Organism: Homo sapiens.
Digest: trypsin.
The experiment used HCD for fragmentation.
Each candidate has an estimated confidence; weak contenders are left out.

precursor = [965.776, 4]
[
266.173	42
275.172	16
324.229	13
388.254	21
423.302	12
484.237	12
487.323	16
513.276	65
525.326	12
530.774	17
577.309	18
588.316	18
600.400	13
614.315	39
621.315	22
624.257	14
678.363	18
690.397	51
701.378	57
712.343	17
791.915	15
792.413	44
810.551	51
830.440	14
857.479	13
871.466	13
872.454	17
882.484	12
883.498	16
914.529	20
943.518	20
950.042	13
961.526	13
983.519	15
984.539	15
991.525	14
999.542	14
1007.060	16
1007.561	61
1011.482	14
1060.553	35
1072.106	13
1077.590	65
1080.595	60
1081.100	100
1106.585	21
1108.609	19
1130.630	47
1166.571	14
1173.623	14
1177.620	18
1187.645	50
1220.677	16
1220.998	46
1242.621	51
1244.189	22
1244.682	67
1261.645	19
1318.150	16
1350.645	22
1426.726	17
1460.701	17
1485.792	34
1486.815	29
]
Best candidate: QAPQTIHLPSGEILDVFDAAERYQQAGLPLIVLAGK with an M+1 precursor (confidence 80%); or none of these (confidence 20%)
Peaks accounted for: y3 275.172 | int. LPL 324.229 | y4 388.254 | int. PSGEI 484.237 | y5 487.323 | int. PQTIH 577.309 | y6 600.400 | b12-H2O++ 621.315 | b13-NH3++ 678.363 | int. PQTIHL 690.397 | b15-H2O++ 791.915 | b15-NH3++ 792.413 | y8 810.551 | b8-H2O 871.466 | b8-NH3 872.454 | y19++ 1007.060 | y19++ isotope 1007.561 | y20++ 1080.595 | y20++ isotope 1081.100 | y22++ 1187.645 | y34+++ 1220.677 | b12-NH3 1242.621 | y23++ 1244.189 | y23++ isotope 1244.682 | b14 1485.792